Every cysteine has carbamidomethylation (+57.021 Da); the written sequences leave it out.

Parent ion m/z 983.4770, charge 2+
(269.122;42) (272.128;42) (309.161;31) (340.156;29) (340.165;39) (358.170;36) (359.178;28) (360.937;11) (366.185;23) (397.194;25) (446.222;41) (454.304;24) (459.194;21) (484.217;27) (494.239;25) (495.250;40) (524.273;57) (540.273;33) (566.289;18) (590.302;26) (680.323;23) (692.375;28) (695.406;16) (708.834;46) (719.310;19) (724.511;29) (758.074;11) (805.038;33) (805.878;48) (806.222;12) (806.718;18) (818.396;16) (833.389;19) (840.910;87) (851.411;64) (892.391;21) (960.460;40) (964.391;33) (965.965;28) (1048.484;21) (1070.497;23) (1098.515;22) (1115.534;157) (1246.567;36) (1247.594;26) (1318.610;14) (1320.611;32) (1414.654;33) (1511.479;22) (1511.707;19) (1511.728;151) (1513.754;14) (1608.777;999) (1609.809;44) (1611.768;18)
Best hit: NATAPPPAMPSIYDTTYR
Conf.: high
Modified residues: none
Chemical formula: C87H132N22O28S
Calculated monoisotopic mass: 1964.9302 Da
Precursor error: +4.7 ppm
Share of listed intensity explained: 60%
Cleavages seen: 6 of 17
Protein match: Uncharacterized protein (CHLRE_12g545850v5, A8IY81)
Protein's organism: Chlamydomonas reinhardtii
Order not fixed by the main ion series: N1-A4, P7-A8, P10-D14, T15-R18
Matched peaks: 1608.777 y14, 1115.534 y9, 1511.728 y13, 851.411 b9, 269.122 b3-18, 340.165 b4-18, 358.170 b4, 1246.567 y10, 540.273 y4, 1414.654 y12, 484.217 int(PAMPS), 494.239 int(PPPAM), 1098.515 y9-17, 833.389 b9-18, 1611.768 b16-17

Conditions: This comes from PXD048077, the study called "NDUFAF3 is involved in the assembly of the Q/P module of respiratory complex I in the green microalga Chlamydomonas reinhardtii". Taxon: Chlamydomonas reinhardtii. Conditions of this sample: material: purified mitochondria; extract: immunoprecipitation eluate. The peptides come from proteins digested with trypsin. Acquired on Q Exactive.